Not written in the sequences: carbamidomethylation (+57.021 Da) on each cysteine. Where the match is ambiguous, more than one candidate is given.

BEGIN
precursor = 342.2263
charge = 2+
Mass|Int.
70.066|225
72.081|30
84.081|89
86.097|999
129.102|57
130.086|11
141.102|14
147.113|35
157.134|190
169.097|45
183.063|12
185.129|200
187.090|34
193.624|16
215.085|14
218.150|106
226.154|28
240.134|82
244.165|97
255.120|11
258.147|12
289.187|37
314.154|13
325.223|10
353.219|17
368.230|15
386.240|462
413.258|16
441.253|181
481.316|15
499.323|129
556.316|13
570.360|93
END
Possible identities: {"LAIPAAK": "99%"}
Mods: none | Elemental formula: C32H58N8O8 | Precursor error: +0.4 ppm | Share of listed intensity explained: 85% | Precursor neutral mass: 682.438 Da
Assignments: {"y(1)": 147.113, "y(2)": 218.150, "y(3)": 289.187, "y(4)": 386.240, "y(4)(2+)": 193.624, "y(5)": 499.323, "y(6)": 570.360, "b(2)": 185.129, "y(1)-H2O": 129.102, "y(1)-NH3": 130.086, "y(4)-H2O": 368.230, "a(2)": 157.134, "PA-CO internal": 141.102, "PA internal": 169.097, "PAA internal": 240.134, "AIPA internal": 353.219, "Imm-P": 70.066, "Imm-K-NH3": 84.081, "Imm-L/I": 86.097}

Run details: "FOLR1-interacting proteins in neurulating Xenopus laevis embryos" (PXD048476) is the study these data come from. The material is from Xenopus laevis. The study asks how folate receptor 1 (FOLR1) acts during neural tube formation beyond its role in folate transport. FOLR1 was immunoprecipitated from lysates of neurulating Xenopus laevis embryos, and the co-precipitated proteins were identified by LC-MS/MS. Control immunoprecipitations used anti-GFP antibody or normal rabbit IgG. Proteins were subjected to digestion with trypsin. What were the spectra measured on? Q Exactive.